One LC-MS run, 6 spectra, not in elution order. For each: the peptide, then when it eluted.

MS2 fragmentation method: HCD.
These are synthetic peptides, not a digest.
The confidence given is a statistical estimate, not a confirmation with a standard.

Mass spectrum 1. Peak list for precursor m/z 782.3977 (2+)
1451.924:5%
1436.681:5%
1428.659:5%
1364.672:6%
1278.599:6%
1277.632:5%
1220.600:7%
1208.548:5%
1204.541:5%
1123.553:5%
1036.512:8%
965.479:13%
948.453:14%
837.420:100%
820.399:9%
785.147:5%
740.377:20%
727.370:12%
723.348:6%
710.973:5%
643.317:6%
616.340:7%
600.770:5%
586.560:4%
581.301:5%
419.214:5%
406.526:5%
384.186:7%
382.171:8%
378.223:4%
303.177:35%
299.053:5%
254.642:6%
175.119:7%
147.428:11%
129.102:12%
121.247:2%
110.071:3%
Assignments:
175.119 → y1
303.177 → y3
643.317 → y7
740.377 → y8
837.420 → y9
419.214 → y9++
965.479 → y10
1036.512 → y11
1123.553 → y12
1220.600 → y13
1277.632 → y14
727.370 → b8
723.348 → y8-NH3
820.399 → y9-NH3
948.453 → y10-NH3
581.301 → b7-H2O
384.186 → internal PSAQ
Assignment: KASGPSAQPPPAGDGAR (confident, 99%)
Retention time: 13.3 min

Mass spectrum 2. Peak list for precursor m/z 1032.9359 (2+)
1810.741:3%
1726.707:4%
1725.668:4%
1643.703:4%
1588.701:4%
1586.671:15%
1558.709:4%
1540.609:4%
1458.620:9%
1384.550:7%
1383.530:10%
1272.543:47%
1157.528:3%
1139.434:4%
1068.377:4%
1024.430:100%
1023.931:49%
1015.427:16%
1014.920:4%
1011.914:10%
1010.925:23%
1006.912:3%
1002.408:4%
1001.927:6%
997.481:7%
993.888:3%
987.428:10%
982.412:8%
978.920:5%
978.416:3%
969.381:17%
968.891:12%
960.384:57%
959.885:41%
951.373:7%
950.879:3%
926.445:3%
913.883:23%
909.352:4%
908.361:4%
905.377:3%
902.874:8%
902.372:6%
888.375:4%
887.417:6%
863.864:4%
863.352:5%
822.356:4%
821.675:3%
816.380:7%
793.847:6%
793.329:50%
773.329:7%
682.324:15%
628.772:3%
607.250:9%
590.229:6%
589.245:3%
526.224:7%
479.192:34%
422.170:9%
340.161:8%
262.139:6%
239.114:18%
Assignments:
262.139 → y2
422.170 → y3
479.192 → y4
607.250 → y5
793.329 → y6
908.361 → y7
1068.377 → y8
1139.434 → y9
1383.530 → y11
863.352 → y14++
913.883 → y15++
982.412 → y16++
239.114 → b2
340.161 → b3
526.224 → b5
682.324 → b6
926.445 → b8
997.481 → b9
1157.528 → b10
1272.543 → b11
1458.620 → b12
1586.671 → b13
793.847 → b13++
1643.703 → b14
822.356 → b14++
902.372 → b15++
959.885 → b16++
589.245 → y5-H2O
590.229 → y5-NH3
905.377 → y15-NH3++
950.879 → b16-H2O++
951.373 → b16-NH3++
1023.931 → precursor-H2O++
1024.430 → precursor-NH3++
902.874 → b15++ iso1
960.384 → b16++ iso1
Assignment: THTGERPFAC[+57.0215]DWQGC[+57.0215]DK (confident, 99%)
Retention time: 24.6 min

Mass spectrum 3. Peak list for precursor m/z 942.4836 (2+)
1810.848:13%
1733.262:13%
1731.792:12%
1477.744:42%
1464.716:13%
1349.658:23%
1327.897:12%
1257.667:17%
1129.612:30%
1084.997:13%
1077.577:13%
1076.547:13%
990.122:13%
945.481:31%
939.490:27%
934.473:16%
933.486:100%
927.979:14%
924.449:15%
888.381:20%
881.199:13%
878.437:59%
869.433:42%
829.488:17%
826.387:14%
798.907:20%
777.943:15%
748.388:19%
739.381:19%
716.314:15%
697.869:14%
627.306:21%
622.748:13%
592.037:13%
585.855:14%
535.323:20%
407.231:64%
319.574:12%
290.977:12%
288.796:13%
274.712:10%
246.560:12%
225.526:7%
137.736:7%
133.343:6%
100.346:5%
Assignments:
407.231 → y3
535.323 → y4
945.481 → y8
1129.612 → y10
1257.667 → y11
697.869 → y12++
748.388 → y13++
798.907 → y14++
627.306 → b6
939.490 → b9
1076.547 → b10
1349.658 → b13
1477.744 → b14
739.381 → b14++
869.433 → b16++
933.486 → precursor-H2O++
Assignment: SSLTTHQAIHSGEKPYK (confident, 99%)
Retention time: 15.5 min

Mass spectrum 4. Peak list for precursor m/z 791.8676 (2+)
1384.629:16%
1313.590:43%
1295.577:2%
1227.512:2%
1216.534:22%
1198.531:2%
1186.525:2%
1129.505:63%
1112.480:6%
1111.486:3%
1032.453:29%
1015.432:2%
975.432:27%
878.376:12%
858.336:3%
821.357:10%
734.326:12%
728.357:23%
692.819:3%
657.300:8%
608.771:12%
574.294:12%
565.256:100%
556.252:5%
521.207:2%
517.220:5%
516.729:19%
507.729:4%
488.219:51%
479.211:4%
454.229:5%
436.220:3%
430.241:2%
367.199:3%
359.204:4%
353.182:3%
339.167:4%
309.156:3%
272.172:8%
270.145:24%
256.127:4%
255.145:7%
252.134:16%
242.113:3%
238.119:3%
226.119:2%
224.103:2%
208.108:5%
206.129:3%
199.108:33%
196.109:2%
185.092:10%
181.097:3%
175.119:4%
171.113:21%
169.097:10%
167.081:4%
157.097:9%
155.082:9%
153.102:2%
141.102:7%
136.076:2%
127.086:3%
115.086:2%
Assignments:
175.119 → y1
272.172 → y2
359.204 → y3
430.241 → y4
574.294 → y6
734.326 → y7
821.357 → y8
878.376 → y9
975.432 → y10
488.219 → y10++
1032.453 → y11
516.729 → y11++
1129.505 → y12
565.256 → y12++
1216.534 → y13
608.771 → y13++
1313.590 → y14
657.300 → y14++
1384.629 → y15
692.819 → y15++
199.108 → b2
270.145 → b3
367.199 → b4
454.229 → b5
255.145 → y2-NH3
479.211 → y10-H2O++
1015.432 → y11-NH3
507.729 → y11-H2O++
1111.486 → y12-H2O
1112.480 → y12-NH3
556.252 → y12-H2O++
1198.531 → y13-H2O
1295.577 → y14-H2O
181.097 → b2-H2O
252.134 → b3-H2O
436.220 → b5-H2O
171.113 → a2
127.086 → internal PG-CO
141.102 → internal PA-CO
155.082 → internal PG
157.097 → internal PS-CO
167.081 → internal PS-H2O
169.097 → internal PA
185.092 → internal PS
224.103 → internal SPG-H2O
238.119 → internal APS-H2O
242.113 → internal SPG
256.127 → internal APS
309.156 → internal PGPG
339.167 → internal PSPG
353.182 → internal PAPS
Assignment: TPAPSPGPGSC[+57.0215]GSASPR (confident, 99%)
Retention time: 17.0 min

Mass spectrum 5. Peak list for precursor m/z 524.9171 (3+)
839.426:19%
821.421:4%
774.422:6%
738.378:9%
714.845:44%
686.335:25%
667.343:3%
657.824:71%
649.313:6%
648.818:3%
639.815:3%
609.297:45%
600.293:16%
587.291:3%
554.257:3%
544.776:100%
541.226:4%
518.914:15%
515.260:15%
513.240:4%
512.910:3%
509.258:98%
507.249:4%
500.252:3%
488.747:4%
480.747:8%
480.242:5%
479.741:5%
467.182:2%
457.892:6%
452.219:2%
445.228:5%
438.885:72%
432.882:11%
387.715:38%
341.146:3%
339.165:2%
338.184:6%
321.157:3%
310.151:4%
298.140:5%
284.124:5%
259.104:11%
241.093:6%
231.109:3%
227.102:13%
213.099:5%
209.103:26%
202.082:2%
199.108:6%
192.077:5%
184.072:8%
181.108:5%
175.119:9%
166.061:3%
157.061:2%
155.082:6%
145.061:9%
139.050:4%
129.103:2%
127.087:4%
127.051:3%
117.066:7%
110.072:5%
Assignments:
175.119 → y1
774.422 → y7
387.715 → y7++
445.228 → y8++
480.747 → y9++
509.258 → y10++
544.776 → y11++
609.297 → y12++
657.824 → y13++
686.335 → y14++
457.892 → y14+++
714.845 → y15++
145.061 → b2
202.082 → b3
259.104 → b4
587.291 → y5-NH3
600.293 → y12-H2O++
648.818 → y13-H2O++
649.313 → y13-NH3++
127.051 → b2-H2O
184.072 → b3-H2O
241.093 → b4-H2O
117.066 → a2
231.109 → a4
518.914 → precursor-H2O+++
127.087 → internal GP-CO
155.082 → internal GP
199.108 → internal PE-CO
227.102 → internal PE
284.124 → internal GPE
298.140 → internal PEA
341.146 → internal GGPE
541.226 → internal PEAGAD
Assignment: GSGGPEAGADGLSRGER (confident, 99%)
Retention time: 18.0 min

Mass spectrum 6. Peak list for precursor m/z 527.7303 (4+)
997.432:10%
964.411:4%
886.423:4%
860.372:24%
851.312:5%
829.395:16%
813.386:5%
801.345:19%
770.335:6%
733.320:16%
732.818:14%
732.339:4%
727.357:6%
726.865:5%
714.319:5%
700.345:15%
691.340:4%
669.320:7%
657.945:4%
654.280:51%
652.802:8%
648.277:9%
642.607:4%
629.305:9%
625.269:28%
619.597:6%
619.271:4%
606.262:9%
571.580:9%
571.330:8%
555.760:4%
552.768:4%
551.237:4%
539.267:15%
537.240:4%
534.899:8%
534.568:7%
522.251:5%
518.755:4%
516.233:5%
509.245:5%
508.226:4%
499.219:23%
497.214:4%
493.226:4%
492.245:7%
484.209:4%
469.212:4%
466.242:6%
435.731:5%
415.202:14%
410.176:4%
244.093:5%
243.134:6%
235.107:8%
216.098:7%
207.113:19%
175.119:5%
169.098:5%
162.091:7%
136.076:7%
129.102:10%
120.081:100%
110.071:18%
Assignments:
175.119 → y1
466.242 → y3
629.305 → y4
700.345 → y5
860.372 → y6
997.432 → y7
499.219 → y7++
555.760 → y8++
652.802 → y10++
732.818 → y11++
801.345 → y12++
534.568 → y12+++
606.262 → y14+++
625.269 → y15+++
654.280 → y16+++
235.107 → b2
207.113 → a2
216.098 → internal SQ
410.176 → internal GSQH
110.071 → Imm-H
120.081 → Imm-F
136.076 → Imm-Y
534.899 → y12+++ iso1
733.320 → y11++ iso1
Assignment: FSGSQHC[+57.0215]GHIHC[+57.0215]AYQYR (confident, 99%)
Retention time: 17.0 min